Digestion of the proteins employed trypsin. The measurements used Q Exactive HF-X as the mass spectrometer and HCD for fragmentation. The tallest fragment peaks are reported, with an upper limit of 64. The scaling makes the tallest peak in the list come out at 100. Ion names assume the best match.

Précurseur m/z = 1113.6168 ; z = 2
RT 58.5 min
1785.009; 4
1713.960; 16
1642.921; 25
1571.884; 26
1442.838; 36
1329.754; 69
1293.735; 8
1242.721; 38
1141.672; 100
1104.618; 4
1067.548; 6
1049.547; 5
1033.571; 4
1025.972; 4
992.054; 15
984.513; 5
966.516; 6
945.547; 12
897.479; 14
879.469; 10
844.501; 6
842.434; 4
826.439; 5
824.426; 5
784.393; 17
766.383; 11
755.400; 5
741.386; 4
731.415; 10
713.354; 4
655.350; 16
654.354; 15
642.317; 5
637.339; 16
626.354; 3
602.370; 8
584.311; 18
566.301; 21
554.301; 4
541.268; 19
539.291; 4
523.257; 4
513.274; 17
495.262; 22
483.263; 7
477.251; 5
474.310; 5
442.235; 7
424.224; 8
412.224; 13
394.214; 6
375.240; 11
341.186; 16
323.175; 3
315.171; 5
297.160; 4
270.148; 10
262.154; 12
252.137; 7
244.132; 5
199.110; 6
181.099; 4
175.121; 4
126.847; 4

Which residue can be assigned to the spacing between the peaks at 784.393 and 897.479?
With a residue mass of 113.084, leucine or isoleucine (L/I) matches the gap of 113.086.

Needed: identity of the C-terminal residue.
Arginine, symbol R.

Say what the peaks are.
y(1): 175.121
internal TP-H2O: 181.099
internal TP: 199.110
b(3): 244.132
internal ATP-H2O: 252.137
y(2): 262.154
internal ATP: 270.148
internal TAAA: 315.171
b(4)-H2O: 323.175
b(4): 341.186
y(3): 375.240
internal PTAAA: 412.224
b(5)-H2O: 424.224
b(5): 442.235
y(4): 474.310
b(6)-H2O: 495.262
b(6): 513.274
internal PTAAAE: 541.268
b(7)-H2O: 566.301
b(7): 584.311
y(5): 602.370
b(8)-H2O: 637.339
b(8): 655.350
y(6): 731.415
b(9)-H2O: 766.383
b(9): 784.393
y(7): 844.501
b(10)-H2O: 879.469
b(10): 897.479
y(8): 945.547
b(11): 984.513
y(19)²⁺: 992.054
y(20)-H2O²⁺: 1033.571
b(12)-H2O: 1067.548
p-H2O²⁺: 1104.618
y(10): 1141.672
y(11): 1242.721
y(12): 1329.754
y(13): 1442.838
y(14): 1571.884
y(15): 1642.921
y(16): 1713.960
y(17): 1785.009

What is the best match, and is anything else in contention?
AATPTAAAELSTPVTLEQVISR (99%)

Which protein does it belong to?
Exodeoxyribonuclease 7 large subunit (xseA, A0AB35FZW7, Leuconostoc gelidum), residues 253 to 274 (not unique: other genes encoding it, 1).

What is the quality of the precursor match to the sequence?
With a calculated m/z of 1113.6024, the error comes to +12.9 ppm.

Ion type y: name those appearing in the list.
y1, y2, y3, y4, y5, y6, y7, y8, y10, y11, y12, y13, y14, y15, y16, y17 and y19.